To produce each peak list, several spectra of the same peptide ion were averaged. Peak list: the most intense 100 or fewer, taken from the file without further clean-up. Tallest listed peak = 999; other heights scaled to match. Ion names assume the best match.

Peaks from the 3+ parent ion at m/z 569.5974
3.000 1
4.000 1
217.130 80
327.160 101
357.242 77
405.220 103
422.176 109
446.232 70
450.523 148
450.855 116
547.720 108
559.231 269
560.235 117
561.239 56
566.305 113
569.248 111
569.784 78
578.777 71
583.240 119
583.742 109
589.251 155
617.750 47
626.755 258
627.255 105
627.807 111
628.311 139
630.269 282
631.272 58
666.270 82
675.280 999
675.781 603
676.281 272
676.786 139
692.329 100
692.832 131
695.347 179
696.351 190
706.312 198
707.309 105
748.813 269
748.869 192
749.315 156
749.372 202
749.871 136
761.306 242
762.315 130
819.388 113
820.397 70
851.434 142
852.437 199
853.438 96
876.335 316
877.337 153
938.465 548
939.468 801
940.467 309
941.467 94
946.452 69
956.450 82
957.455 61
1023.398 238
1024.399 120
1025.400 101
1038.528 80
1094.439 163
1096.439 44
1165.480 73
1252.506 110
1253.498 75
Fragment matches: PSAA internal = 327.160; y3 = 422.176; y12^3 = 450.523; y12^3 isotope = 450.855; y9^2 = 547.720; y4 = 559.231; y4 isotope = 560.235; y4 2nd isotope = 561.239; y10^2 = 583.240; y10^2 isotope = 583.742; PSAAFD internal = 589.251; y11-H2O^2 = 617.750; y11^2 = 626.755; y11^2 isotope = 627.255; y5 = 630.269; y5 isotope = 631.272; y12-H2O^2 = 666.270; y12^2 = 675.280; y12^2 isotope = 675.781; y12^2 2nd isotope = 676.281; y12^2 3rd isotope = 676.786; y13^2 = 748.813; y13^2 isotope = 749.315; y6 = 761.306; y6 isotope = 762.315; y7 = 876.335; y7 isotope = 877.337; b9 = 946.452; y8 = 1023.398; y8 isotope = 1024.399; y8 2nd isotope = 1025.400; y9 = 1094.439; y10 = 1165.480; y11 = 1252.506; y11 isotope = 1253.498
Candidate: LPFPSAAFDMAHC[Carbamidomethyl]SR [99%]
PTMs: carbamidomethylation on C13
Chemical formula: C75H111N21O21S2
Theoretical neutral mass: 1705.7705 Da
Bonds covered: 11 of 14
Order not shown by the fragments: L1-P2, C13-R15

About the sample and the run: Source organism: Zea mays. Fragmentation by CID.